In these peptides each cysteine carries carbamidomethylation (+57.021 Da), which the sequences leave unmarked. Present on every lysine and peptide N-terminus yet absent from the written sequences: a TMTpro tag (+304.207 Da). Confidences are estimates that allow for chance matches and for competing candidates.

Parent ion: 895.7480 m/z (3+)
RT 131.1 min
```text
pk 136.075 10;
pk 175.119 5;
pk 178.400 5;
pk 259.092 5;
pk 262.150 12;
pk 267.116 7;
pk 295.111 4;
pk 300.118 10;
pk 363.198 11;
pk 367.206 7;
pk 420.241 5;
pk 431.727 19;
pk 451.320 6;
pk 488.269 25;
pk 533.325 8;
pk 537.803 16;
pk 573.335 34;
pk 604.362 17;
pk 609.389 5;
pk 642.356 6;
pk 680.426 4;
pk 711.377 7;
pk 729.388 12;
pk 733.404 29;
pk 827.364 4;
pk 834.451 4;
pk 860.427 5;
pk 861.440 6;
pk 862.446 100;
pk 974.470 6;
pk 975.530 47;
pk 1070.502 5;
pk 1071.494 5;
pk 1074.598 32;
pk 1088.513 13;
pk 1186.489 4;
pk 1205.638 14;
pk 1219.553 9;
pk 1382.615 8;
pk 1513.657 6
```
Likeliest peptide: DLAEEIVMYMNNMSS(ph)PLTSR (0.95)
Modified residues: phosphorylation on S15
Molecular formula: C104[13C]7H183N26[15N]2O40PS3
Calculated mass: 2684.2222 Da
Bonds covered: 14 of 19
Species: Homo sapiens
Ions assigned:
imm. Y: 136.075
y1: 175.119
int EE: 259.092
y2: 262.150
int MY-CO: 267.116
int MY: 295.111
y3: 363.198
b1: 420.241
b2: 533.325
y5: 573.335
b3: 604.362
y6-H3PO4: 642.356
y7-H3PO4: 729.388
b4: 733.404
y7: 827.364
a5: 834.451
y8-H3PO4: 860.427
b5: 862.446
y9-H3PO4: 974.470
b6: 975.530
b7: 1074.598
y10-H3PO4: 1088.513
y10: 1186.489
b8: 1205.638
y11-H3PO4: 1219.553
y12-H3PO4: 1382.615
y13-H3PO4: 1513.657

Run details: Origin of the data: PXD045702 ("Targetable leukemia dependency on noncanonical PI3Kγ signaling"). Sample organism: Homo sapiens. Sample conditions: extract: phosphopeptide enrichment (Fe-NTA). Protease used: trypsin. MS2 spectra: HCD, acquired on Orbitrap Fusion Lumos.